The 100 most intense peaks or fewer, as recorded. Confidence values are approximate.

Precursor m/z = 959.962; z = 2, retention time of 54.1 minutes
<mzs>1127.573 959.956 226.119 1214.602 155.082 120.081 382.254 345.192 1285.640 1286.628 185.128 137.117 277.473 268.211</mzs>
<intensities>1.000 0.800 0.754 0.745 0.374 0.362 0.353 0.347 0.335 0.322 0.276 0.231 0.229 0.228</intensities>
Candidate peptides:
- GPAFNM(ox)ASPESDFGINLK(+8) (fairly confident, 90%)
Elemental formula: C78[13C]6H127N19[15N]2O28S | Calculated mass: 1917.9022 Da | Intensity explained: 82% | Bonds covered: 7 of 17 | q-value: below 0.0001 | Protein: Neuroblast differentiation-associated protein AHNAK (AHNAK, Q09666) | Precursor neutral mass: 1917.909 Da
Annotation:
120.081	imm F
137.117	y1-H2O
155.082	b2
226.119	b3
268.211	y2
382.254	y3
959.956	precursor^2
1127.573	y10
1214.602	y11
1285.640	y12

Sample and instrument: Experimental condition: organism: Homo sapiens; hepatitis C virus; strain: Huh7.5; material: cell lysate streptavidin pull-down; extract: biotinylated proteins, streptavidin enrichment, in-gel trypsin digest. For digestion, trypsin was used. These are HCD spectra acquired on Q Exactive.